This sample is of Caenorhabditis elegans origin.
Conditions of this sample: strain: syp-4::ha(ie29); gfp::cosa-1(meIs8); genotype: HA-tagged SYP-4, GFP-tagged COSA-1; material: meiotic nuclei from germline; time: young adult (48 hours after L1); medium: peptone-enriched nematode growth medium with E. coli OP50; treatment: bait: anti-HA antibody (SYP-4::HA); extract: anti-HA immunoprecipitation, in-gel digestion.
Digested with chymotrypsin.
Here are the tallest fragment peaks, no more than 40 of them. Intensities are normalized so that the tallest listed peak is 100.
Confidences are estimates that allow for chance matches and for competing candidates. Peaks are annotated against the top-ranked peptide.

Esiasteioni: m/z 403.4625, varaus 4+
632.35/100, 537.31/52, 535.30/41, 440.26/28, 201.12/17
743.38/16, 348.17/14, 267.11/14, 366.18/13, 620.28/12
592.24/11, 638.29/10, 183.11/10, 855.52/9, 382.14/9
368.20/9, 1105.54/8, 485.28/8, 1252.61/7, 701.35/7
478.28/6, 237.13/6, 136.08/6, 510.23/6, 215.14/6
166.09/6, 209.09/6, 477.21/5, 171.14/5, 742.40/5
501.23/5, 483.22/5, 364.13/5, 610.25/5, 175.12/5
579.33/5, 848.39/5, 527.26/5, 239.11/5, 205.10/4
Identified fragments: 166.09 (y1) | 478.28 (y4) | 535.30 (y5) | 632.35 (y6) | 743.38 (y7-NH3) | 1252.61 (y11-NH3) | 215.14 (a2) | 348.17 (internal EVH-H2O) | 364.13 (internal HED-H2O) | 366.18 (internal EVH) | 368.20 (internal PGGR) | 382.14 (internal HED) | 501.23 (internal EDKQ) | 510.23 (internal HEDK)
Suggested sequence: IEVHEDKQPGGRVF
Reliability: 0.90
Mods: none
Precursor error: -0.2 ppm
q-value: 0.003
From protein: long-chain-fatty-acid--CoA ligase (acs-4, Q20121)
Observed mass: 1609.821 Da
Order not fixed by the main ion series: I1-Q8, G11-V13